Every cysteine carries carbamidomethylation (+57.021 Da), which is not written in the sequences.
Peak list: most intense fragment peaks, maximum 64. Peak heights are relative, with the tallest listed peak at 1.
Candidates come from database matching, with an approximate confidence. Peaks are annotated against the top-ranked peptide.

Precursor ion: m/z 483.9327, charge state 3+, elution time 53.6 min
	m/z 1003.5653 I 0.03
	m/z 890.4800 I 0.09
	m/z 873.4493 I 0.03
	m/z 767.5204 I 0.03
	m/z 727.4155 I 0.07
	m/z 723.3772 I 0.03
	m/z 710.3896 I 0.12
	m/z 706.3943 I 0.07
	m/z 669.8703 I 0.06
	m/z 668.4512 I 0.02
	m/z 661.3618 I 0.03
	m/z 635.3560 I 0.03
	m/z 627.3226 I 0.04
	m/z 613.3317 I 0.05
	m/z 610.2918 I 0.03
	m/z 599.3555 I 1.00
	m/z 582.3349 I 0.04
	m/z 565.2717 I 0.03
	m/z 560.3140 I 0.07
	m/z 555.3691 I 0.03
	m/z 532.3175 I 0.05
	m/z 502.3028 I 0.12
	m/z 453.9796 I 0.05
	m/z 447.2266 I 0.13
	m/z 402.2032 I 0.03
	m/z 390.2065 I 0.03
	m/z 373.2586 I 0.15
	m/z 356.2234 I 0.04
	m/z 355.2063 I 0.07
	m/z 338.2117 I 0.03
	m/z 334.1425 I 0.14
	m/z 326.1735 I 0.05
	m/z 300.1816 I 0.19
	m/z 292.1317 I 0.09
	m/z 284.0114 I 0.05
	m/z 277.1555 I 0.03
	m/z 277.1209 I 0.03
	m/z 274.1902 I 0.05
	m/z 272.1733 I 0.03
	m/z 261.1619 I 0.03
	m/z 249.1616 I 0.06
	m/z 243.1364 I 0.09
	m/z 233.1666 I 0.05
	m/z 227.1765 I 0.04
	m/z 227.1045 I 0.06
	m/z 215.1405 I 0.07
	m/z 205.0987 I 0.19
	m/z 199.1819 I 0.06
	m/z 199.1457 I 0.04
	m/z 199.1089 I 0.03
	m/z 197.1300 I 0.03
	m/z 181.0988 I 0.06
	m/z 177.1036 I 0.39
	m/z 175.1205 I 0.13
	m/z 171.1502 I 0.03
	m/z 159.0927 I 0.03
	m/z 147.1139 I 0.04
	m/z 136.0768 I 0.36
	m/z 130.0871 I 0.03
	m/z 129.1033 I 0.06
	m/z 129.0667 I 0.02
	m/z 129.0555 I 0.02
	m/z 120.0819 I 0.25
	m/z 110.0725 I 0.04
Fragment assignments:
* 175.1205 = y(1)
* 274.1902 = y(2)
* 373.2586 = y(3)
* 502.3028 = y(4)
* 599.3555 = y(5)
* 300.1816 = y(5)^2
* 727.4155 = y(6)
* 890.4800 = y(7)
* 1003.5653 = y(8)
* 205.0987 = b(2)
* 334.1425 = b(3)
* 447.2266 = b(4)
* 560.3140 = b(5)
* 723.3772 = b(6)
* 582.3349 = y(5)-NH3
* 710.3896 = y(6)-NH3
* 355.2063 = y(6)-H2O^2
* 873.4493 = y(7)-NH3
* 177.1036 = a(2)
* 532.3175 = a(5)
* 171.1502 = internal-VV-CO
* 199.1089 = internal-PE-CO
* 199.1457 = internal-VV
* 199.1819 = internal-LL-CO
* 215.1405 = internal-EL-CO
* 227.1045 = internal-PE
* 227.1765 = internal-LL
* 243.1364 = internal-EL
* 249.1616 = internal-LY-CO
* 277.1209 = internal-FE
* 277.1555 = internal-LY
* 292.1317 = internal-YQ
* 326.1735 = internal-PEV
* 338.2117 = internal-ELL-H2O
* 356.2234 = internal-ELL
* 390.2065 = internal-FEL
* 120.0819 = imm. F
* 136.0768 = imm. Y
Best candidate: GFELLYQPEVVR
Probability correct: 99%
Mods: none; Matched intensity: 82%; Cleavages seen: 10 of 11; Residues the ladder does not order: G1-F2

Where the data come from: organism=Homo sapiens. The proteins were cleaved with trypsin. The fragments were produced by HCD.